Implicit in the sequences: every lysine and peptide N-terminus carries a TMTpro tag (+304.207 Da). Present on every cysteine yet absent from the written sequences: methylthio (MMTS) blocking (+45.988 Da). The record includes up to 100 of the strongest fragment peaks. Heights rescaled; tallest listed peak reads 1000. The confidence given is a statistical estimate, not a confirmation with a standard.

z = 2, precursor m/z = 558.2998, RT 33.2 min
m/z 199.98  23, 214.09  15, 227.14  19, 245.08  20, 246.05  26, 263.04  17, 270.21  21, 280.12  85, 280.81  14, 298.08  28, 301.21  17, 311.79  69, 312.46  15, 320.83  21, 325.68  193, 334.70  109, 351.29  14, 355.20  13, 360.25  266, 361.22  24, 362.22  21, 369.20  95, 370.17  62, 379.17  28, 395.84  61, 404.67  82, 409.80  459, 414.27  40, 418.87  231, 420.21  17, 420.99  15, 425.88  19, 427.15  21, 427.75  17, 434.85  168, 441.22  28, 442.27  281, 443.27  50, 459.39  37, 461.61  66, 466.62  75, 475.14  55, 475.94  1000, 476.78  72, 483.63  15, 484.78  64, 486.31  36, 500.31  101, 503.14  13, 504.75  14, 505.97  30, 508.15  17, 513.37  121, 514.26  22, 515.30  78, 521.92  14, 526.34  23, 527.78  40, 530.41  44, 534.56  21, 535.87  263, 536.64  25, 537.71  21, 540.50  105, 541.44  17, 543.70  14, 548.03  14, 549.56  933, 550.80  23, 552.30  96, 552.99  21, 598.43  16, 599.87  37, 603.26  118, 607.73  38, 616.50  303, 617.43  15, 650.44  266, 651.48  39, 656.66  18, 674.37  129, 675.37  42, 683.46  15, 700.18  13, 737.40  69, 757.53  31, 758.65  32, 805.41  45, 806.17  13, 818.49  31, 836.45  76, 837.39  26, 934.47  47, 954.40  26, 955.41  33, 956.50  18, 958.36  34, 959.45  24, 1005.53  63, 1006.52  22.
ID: HAHSVNF (0.98)
Modified residues: only the fixed ones
Formula: C44[13C]7H75N13[15N]2O13
Calculated mass: 1114.5844 Da
Bonds covered: 6 of 6
Stretches of unproven order: none
Fragment assignments: 280.12 -> y2 | 369.20 -> b4++ | 379.17 -> y3 | 409.80 -> b5-H2O++ | 414.27 -> a1 | 418.87 -> b5++ | 442.27 -> b1 | 443.27 -> b1 isotope | 475.94 -> b6++ | 513.37 -> b2 | 514.26 -> b2 isotope | 549.56 -> precursor-H2O++ | 603.26 -> y5 | 650.44 -> b3 | 651.48 -> b3 isotope | 674.37 -> y6 | 675.37 -> y6 isotope | 737.40 -> b4 | 818.49 -> b5-H2O | 836.45 -> b5 | 837.39 -> b5 isotope

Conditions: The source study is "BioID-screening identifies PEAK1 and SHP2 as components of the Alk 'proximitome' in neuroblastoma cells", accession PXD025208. The origin of the sample is Homo sapiens. The study used BioID proximity labelling to identify proteins near the receptor tyrosine kinase ALK in neuroblastoma cells. Cells expressing inducible ALK-BirA* fusions were stimulated with ALKAL ligands with or without the ALK inhibitor lorlatinib. Biotinylated proteins were pulled down and quantified by TMT multiplexing. Sample details: strain: neuroblastoma cell line expressing inducible ALK-BirA*; material: cells; extract: streptavidin pull-down of biotinylated proteins. The protease used was trypsin. Instrument and fragmentation method: Orbitrap Fusion Lumos, CID. Fragments were measured at unit resolution, so match them within 0.5 m/z.